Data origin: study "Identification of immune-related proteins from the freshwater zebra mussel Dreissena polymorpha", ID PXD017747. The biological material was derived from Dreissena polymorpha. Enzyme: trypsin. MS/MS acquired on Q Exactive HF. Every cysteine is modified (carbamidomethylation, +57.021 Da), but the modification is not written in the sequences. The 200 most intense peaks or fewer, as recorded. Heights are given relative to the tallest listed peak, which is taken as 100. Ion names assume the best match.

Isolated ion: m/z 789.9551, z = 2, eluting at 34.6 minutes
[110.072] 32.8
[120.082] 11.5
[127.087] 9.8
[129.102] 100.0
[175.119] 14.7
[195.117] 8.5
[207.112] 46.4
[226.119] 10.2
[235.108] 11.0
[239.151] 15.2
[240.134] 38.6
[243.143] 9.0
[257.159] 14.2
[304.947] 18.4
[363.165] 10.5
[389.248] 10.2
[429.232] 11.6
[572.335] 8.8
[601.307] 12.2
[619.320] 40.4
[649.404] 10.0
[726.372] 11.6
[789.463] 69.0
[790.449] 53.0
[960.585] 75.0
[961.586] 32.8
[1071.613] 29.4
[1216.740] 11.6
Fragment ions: 120.082 -> imm(F) | 129.102 -> y1-H2O | 207.112 -> a2 | 226.119 -> int. QP | 235.108 -> b2 | 257.159 -> int. QK | 363.165 -> b3 | 389.248 -> y3 | 601.307 -> b5-H2O | 619.320 -> b5 | 649.404 -> y5 | 960.585 -> y8 | 961.586 -> y8 13C | 1071.613 -> y9-NH3 | 1216.740 -> y10
Best candidate: SFQKQPTIFLNKK
Match confidence: 90%
PTMs: none
Formula: C74H119N19O19
Error: +1.7 ppm
Explained intensity: 59%
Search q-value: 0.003
Protein match: Small ribosomal subunit protein uS17 (DPMN_011404, A0A9D4S2G2)
Neutral mass: 1577.896 Da
Order not fixed by the main ion series: S1-F2, K4-Q5, P6-I8, F9-L10, N11-K13